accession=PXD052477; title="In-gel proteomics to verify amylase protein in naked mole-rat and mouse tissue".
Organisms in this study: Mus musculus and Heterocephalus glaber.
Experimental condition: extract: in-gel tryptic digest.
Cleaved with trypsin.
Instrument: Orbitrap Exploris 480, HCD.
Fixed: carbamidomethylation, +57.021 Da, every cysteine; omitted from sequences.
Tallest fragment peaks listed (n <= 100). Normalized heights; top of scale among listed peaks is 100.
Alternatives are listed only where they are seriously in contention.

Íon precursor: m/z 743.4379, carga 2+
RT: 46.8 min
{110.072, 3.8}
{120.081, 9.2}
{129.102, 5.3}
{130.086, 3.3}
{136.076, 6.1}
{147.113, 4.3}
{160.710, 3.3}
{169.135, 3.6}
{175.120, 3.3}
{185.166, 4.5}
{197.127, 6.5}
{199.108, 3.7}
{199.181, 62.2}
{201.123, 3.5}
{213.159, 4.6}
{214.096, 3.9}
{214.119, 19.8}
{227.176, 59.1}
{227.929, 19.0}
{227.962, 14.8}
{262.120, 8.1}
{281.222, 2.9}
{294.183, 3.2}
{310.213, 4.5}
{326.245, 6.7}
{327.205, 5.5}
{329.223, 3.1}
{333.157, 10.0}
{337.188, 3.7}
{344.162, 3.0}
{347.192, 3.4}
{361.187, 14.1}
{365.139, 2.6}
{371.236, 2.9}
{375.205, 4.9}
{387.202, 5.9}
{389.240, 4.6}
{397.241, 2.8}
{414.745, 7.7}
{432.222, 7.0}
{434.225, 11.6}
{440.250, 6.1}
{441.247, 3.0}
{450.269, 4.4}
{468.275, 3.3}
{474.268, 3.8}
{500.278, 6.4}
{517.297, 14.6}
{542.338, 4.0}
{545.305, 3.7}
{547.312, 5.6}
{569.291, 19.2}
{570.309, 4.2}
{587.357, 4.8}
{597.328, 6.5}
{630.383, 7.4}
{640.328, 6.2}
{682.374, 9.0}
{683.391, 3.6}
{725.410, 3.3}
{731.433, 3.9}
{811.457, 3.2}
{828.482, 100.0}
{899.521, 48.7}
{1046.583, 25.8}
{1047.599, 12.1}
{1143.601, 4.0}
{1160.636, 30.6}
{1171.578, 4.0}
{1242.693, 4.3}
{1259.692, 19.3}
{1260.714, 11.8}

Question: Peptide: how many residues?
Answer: Number of residues: 13.

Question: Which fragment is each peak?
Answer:
| m/z | ion |
|---|---|
| 828.482 | y7 |
| 199.181 | a2 |
| 227.176 | b2 |
| 899.521 | y8 |
| 1160.636 | y10 |
| 1046.583 | y9 |
| 214.119 | internal VN |
| 1259.692 | y11 |
| 569.291 | internal PTIQE |
| 517.297 | y4 |
| 361.187 | internal VNF |
| 333.157 | internal NFA |
| 120.081 | imm(F) |
| 682.374 | internal PTIQEI |
| 262.120 | internal NF |
| 414.745 | y7^2 |
| 630.383 | y5 |
| 432.222 | internal VNFA |
| 326.245 | b3 |
| 500.278 | y4-17 |
| 440.250 | internal PTIQ |
| 327.205 | internal IVN |
| 129.102 | y1-18 |
| 587.357 | b5 |
| 213.159 | internal IV |
| 389.240 | y3 |
| 185.166 | internal IV-28 |
| 450.269 | y8^2 |
| 147.113 | y1 |
| 1143.601 | y10-17 |
| 731.433 | y6 |
| 474.268 | internal IVNF |
| 199.108 | internal PT |
| 130.086 | y1-17 |
| 811.457 | y7-17 |

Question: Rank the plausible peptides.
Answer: IIVNFAPTIQEIK
Chance of being right: 99%

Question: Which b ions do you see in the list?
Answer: b2, b3 and b5.

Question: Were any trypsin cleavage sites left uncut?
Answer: None.